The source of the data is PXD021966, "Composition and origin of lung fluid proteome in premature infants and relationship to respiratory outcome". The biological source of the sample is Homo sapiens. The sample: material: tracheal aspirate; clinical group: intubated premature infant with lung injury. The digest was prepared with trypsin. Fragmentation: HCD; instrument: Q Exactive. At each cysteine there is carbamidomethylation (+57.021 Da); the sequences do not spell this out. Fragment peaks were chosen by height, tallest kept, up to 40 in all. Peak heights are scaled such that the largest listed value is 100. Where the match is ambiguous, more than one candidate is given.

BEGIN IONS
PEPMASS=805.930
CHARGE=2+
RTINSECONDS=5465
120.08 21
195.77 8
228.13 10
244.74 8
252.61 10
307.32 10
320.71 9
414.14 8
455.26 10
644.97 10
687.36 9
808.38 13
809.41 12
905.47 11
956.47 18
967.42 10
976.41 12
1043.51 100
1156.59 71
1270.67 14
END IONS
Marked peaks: 1043.51 is y9, 1156.59 is y10, 120.08 is imm F, 956.47 is y8, 809.41 is y7, 228.13 is b3, 455.26 is b5
First choice: AGVNLLSFAYDLEAK
Confidence: 0.90
Other candidates: none found
PTMs: none | Elemental formula: C74H115N17O23 | Calculated monoisotopic mass: 1609.8352 Da | Share of listed intensity explained: 65% | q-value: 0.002 | Source protein: Prominin-1 (PROM1, O43490) | Residues: 643-657 | Protein's organism: Homo sapiens | Precursor neutral mass: 1609.845 Da | Specificity: one end was not made by the enzyme